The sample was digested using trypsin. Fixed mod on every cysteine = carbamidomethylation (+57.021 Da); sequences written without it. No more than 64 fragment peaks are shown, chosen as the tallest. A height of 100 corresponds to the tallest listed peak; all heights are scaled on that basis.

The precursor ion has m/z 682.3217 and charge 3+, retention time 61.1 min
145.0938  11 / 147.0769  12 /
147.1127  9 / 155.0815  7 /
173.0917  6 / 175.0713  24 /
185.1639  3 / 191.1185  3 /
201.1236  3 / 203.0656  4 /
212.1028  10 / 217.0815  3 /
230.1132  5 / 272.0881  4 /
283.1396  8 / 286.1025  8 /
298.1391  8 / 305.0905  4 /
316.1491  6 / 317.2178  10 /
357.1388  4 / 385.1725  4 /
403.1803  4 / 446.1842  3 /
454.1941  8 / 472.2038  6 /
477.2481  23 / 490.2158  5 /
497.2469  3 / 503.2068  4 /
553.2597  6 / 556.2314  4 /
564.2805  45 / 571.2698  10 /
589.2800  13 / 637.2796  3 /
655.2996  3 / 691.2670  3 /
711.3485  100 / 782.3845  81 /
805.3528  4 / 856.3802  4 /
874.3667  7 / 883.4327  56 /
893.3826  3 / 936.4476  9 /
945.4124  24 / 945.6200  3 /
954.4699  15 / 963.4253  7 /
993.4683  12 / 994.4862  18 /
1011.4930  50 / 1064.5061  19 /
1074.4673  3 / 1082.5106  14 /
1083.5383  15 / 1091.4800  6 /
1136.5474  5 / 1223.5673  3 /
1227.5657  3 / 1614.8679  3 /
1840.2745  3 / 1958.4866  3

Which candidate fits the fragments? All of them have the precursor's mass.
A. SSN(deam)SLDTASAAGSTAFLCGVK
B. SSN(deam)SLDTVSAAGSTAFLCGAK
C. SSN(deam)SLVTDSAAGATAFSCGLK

Option: C; peptide: SSN(deam)SLVTDSAAGATAFSCGLK. b and y ions matched: 3 for A, 9 for B and 15 for C.

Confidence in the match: high
Peaks accounted for:
m/z 711.35: y6
m/z 782.38: y7
m/z 883.43: y8
m/z 1011.49: y10
m/z 564.28: y5
m/z 945.41: b10-H2O
m/z 175.07: b2
m/z 477.25: y4
m/z 954.47: y9
m/z 589.28: b6
m/z 147.08: a2
m/z 571.27: b6-H2O
m/z 212.10: SAA-H2O internal
m/z 317.22: y3
m/z 147.11: y1
m/z 298.14: N(deam)SL-H2O internal
m/z 963.43: b10
m/z 155.08: AT-H2O internal
m/z 1091.48: b12
m/z 316.15: N(deam)SL internal
m/z 472.20: b5-H2O
m/z 173.09: AT internal
m/z 490.22: b5
m/z 230.11: SAA internal
m/z 1136.55: y12-NH3
m/z 403.18: SN(deam)SL internal
m/z 805.35: b8
m/z 203.07: SN(deam) internal
m/z 305.09: SCG internal
m/z 272.09: b3-H2O
m/z 217.08: TD internal
m/z 497.25: y10-H2O++
m/z 201.12: SL internal
m/z 1223.57: y13-NH3